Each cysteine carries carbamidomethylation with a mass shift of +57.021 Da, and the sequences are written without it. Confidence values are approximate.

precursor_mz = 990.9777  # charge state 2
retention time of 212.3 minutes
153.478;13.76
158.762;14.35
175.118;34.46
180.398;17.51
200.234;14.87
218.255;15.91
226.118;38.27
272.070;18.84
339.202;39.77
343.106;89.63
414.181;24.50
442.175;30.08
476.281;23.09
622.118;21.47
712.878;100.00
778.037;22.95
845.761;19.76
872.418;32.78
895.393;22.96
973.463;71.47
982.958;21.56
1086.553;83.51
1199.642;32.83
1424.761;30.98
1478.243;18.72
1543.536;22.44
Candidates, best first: {"CQ[-17.0265]AVDPQIITGSHDSTIR": "moderate, 75%", "other": "very weak, 25%"}
Neutral mass: 1979.941 Da
Assignments:
153.478;13.76 <n/a>
158.762;14.35 <n/a>
175.118;34.46 <y1>
180.398;17.51 <n/a>
200.234;14.87 <n/a>
218.255;15.91 <n/a>
226.118;38.27 <int. PQ>
272.070;18.84 <b2>
339.202;39.77 <int. PQI>
343.106;89.63 <b3>
414.181;24.50 <a4>
442.175;30.08 <b4>
476.281;23.09 <y4>
622.118;21.47 <n/a>
712.878;100.00 <y13++>
778.037;22.95 <n/a>
845.761;19.76 <n/a>
872.418;32.78 <y8>
895.393;22.96 <b8>
973.463;71.47 <y9>
982.958;21.56 <n/a>
1086.553;83.51 <y10>
1199.642;32.83 <y11>
1424.761;30.98 <y13>
1478.243;18.72 <n/a>
1543.536;22.44 <n/a>

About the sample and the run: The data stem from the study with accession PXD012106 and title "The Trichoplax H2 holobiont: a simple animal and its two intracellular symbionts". The analysed material came from Trichoplax sp. H2. Conditions of this sample: material: whole animals. Digestion was done with trypsin. Fragmentation was carried out by HCD, with Q Exactive as the instrument.